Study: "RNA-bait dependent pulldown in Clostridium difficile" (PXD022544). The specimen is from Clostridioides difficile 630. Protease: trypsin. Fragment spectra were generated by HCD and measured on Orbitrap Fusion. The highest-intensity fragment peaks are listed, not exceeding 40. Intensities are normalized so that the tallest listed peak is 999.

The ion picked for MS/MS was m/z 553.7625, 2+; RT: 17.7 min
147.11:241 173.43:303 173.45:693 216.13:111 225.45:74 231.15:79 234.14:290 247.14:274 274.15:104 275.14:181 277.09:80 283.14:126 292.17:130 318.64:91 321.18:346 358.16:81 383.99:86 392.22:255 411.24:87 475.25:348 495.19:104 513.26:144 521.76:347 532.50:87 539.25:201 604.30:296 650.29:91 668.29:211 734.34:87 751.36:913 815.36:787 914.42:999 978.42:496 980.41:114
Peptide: KYFEM[Oxidation]ASSK
Confidence: near certain
Modifications: oxidation on M5
Mass error: -0.9 ppm
Matched intensity: 76%
Bonds covered: 8 of 8
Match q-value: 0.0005
Source protein: Multiprotein-complex assembly TPR repeat-containing protein (CD630_21230, Q185R2)
Protein positions: 421-429
Taxon: Clostridioides difficile
Observed mass: 1105.510 Da
Peak identities:
147.11 → y1
234.14 → y2
321.18 → y3
392.22 → y4
539.25 → y5
668.29 → y6
815.36 → y7
978.42 → y8
292.17 → b2
358.16 → b5++
216.13 → y2-H2O
475.25 → y5-CH4SO
604.30 → y6-CH4SO
650.29 → y6-H2O
751.36 → y7-CH4SO
914.42 → y8-CH4SO
274.15 → b2-H2O
275.14 → b2-NH3
411.24 → a3
521.76 → p-CH4SO++
277.09 → internal EM[Oxidation]
495.19 → internal FEM[Oxidation]A